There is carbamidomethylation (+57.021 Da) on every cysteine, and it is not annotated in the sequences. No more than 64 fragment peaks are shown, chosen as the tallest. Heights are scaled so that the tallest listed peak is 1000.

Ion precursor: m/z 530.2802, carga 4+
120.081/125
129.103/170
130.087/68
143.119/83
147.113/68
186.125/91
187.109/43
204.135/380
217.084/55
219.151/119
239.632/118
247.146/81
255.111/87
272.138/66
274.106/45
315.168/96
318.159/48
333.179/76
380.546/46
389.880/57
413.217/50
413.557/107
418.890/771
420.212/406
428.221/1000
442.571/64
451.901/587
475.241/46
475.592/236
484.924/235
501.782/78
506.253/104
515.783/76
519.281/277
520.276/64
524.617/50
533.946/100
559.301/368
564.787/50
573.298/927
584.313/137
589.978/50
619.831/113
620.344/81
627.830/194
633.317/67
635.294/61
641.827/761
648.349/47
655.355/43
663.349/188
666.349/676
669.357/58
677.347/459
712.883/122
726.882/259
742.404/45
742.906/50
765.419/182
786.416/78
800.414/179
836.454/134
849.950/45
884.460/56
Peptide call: DRPHEGTRPVHAVFVSEGK
Confidence in the match: confident, 99%
Alternative assignments: none found
Mods: none | Molecular formula: C92H144N30O28 | Theoretical neutral mass: 2117.0766 Da | Bond coverage: 13 of 18 | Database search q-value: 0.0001 | Measured neutral mass: 2117.092 Da | Stretches of unproven order: D1-R2, P3-H4, G6-R8, P9-V10
Peak annotations:
120.081  Imm-F
129.103  y1-H2O
130.087  y1-NH3
147.113  y1
186.125  y2-H2O
187.109  y2-NH3
204.135  y2
217.084  SE internal
219.151  VF-CO internal
247.146  VF internal
255.111  b2-NH3
272.138  b2
274.106  SEG internal
315.168  y3-H2O
333.179  y3
420.212  y4
428.221  b11 3+
451.901  b12 3+
475.241  b8 2+
484.924  b13 3+
506.253  b4
519.281  y5
533.946  b14 3+
564.787  b10-NH3 2+
573.298  b10 2+
633.317  b11-NH3 2+
635.294  b5
641.827  b11 2+
666.349  y6
677.347  b12 2+
726.882  b13 2+
742.404  y14 2+
742.906  y14 2+ isotope
765.419  y7
800.414  b14 2+
836.454  y8
849.950  b15 2+
884.460  b16-H2O 2+

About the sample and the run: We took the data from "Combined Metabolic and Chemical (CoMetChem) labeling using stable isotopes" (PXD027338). The sample derives from Mus musculus. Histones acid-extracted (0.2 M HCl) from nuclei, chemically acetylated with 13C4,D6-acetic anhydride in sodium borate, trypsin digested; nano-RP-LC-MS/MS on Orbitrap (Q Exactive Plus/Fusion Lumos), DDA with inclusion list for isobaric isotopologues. Sample details: strain: RAW 264.7; material: histones from macrophage cell nuclei; extract: acid extraction, chemical acetylation with 13C4,D6-acetic anhydride, tryptic digest; method: nano-LC-MS/MS, Orbitrap, DDA with inclusion list. The peptides come from proteins digested with trypsin. How were the ions fragmented? By HCD.